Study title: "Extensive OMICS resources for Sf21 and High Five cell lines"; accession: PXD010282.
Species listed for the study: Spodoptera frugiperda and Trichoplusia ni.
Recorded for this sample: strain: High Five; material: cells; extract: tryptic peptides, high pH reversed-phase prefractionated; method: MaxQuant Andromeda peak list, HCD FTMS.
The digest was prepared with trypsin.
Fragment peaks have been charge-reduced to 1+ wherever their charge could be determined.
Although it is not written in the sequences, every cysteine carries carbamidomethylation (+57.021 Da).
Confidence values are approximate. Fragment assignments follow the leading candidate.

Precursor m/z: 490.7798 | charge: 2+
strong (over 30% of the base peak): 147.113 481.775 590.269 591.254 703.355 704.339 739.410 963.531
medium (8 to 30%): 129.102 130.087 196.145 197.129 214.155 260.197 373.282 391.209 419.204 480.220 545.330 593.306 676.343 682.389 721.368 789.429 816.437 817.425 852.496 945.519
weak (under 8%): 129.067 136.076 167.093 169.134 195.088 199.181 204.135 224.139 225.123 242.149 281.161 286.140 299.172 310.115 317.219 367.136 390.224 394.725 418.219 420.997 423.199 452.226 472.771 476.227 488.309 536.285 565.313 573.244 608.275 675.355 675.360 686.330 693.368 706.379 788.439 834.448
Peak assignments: 129.102 y1-H2O, 130.087 y1-NH3, 147.113 y1, 167.093 internal GH-CO, 195.088 internal GH, 214.155 a2, 224.139 b2-H2O, 225.123 b2-NH3, 242.149 b2, 260.197 y2, 281.161 b3-H2O, 286.140 internal GDL, 299.172 b3, 310.115 internal HGD, 367.136 internal GHGD, 373.282 y3, 418.219 b4-H2O, 419.204 b4-NH3, 423.199 internal HGDL, 476.227 b5-NH3, 481.775 precursor-H2O++, 488.309 y4, 545.330 y5, 590.269 b6-H2O, 591.254 b6-NH3, 608.275 b6, 682.389 y6, 693.368 a7, 703.355 b7-H2O, 704.339 b7-NH3, 721.368 b7, 739.410 y7, 816.437 b8-H2O, 817.425 b8-NH3, 834.448 b8, 852.496 y8
Peptide matches:
1) QLGHGDLIK (99%)
Error: -0.0 ppm | Cleavages seen: 8 of 8 | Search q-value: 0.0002 | Protein: Glutathione synthetase (LOC113494305, A0A7E5VJC9) | Species: Trichoplusia ni